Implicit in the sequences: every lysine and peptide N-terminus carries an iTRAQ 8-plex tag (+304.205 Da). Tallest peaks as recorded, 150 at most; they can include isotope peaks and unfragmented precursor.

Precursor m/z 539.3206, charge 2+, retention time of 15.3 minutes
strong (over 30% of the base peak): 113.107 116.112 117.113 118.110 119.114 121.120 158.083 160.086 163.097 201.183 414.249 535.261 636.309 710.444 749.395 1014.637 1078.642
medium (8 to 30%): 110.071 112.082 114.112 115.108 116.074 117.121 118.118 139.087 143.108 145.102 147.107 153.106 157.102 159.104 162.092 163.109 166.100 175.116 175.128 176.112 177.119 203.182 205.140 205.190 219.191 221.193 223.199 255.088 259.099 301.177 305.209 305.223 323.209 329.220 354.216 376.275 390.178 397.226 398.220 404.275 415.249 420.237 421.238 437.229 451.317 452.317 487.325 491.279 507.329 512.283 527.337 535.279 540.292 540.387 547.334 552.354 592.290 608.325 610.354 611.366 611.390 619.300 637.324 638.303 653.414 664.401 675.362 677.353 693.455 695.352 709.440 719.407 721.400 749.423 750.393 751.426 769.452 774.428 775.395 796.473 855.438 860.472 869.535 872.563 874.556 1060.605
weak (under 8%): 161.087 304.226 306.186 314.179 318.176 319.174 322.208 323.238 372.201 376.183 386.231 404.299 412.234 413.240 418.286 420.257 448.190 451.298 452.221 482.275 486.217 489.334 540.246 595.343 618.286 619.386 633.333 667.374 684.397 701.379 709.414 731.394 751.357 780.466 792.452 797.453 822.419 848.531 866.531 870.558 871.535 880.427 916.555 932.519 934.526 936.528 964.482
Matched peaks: 119.114 -> tag reporter; 121.120 -> tag reporter; 118.110 -> tag reporter; 113.107 -> tag reporter; 414.249 -> y4; 117.113 -> tag reporter; 116.112 -> tag reporter; 115.108 -> tag reporter; 175.116 -> y1; 114.112 -> tag reporter; 404.275 -> b1; 397.226 -> y4-NH3; 117.121 -> tag reporter; 118.118 -> tag reporter; 664.401 -> b3; 527.337 -> y5; 415.249 -> y4 iso1
Call: VM(ox)IPAAR
ID confidence: highly likely
Mods: oxidation on M2; Elemental formula: C40[13C]7H84N13[15N]O12S; Mass error: -4.9 ppm; Cleavages seen: 4 of 6; Source protein: Monovalent cation/H+ antiporter subunit D (TEU_01985, A0A097QRU6); Protein positions: 506-512; Taxon: Thermococcus eurythermalis; Neutral mass: 1076.627 Da

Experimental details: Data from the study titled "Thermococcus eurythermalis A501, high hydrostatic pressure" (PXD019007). Material from Thermococcus eurythermalis was analysed. Sample details: strain: A501; material: cells; medium: Thermococcales rich medium; genome: CP008887-CP008888. Cleavage enzyme: trypsin. MS/MS acquired on TripleTOF 5600.